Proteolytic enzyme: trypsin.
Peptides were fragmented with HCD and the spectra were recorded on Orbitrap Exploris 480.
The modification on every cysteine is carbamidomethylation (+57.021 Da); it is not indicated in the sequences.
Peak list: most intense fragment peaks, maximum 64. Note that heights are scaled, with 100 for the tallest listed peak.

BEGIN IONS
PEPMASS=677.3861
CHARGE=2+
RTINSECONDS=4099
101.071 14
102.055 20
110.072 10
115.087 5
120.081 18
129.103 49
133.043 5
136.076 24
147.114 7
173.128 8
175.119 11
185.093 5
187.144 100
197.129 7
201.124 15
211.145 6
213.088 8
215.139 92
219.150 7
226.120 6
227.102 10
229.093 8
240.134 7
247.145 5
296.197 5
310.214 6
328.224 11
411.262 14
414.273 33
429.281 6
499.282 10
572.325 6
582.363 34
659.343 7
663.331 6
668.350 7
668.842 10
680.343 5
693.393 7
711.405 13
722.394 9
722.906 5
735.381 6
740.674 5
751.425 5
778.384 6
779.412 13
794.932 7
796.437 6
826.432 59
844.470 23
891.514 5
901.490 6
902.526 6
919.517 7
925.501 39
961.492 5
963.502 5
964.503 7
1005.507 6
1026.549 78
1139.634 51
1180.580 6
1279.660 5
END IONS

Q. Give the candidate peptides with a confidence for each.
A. TIITVDEPAPGLK (99%)

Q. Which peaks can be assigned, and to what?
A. 102.06 immonium E, 129.10 y1-H2O+, 147.11 y1+, 173.13 int(TV-CO), 187.14 a2+, 197.13 b2-H2O+, 201.12 int(TV), 215.14 b2+, 226.12 int(APG), 227.10 int(EP), 310.21 b3-H2O+, 328.22 b3+, 411.26 b4-H2O+, 414.27 y4+, 582.36 y6+, 693.39 y7-H2O+, 711.41 y7+, 826.43 y8+, 925.50 y9+, 1026.55 y10+, 1139.63 y11+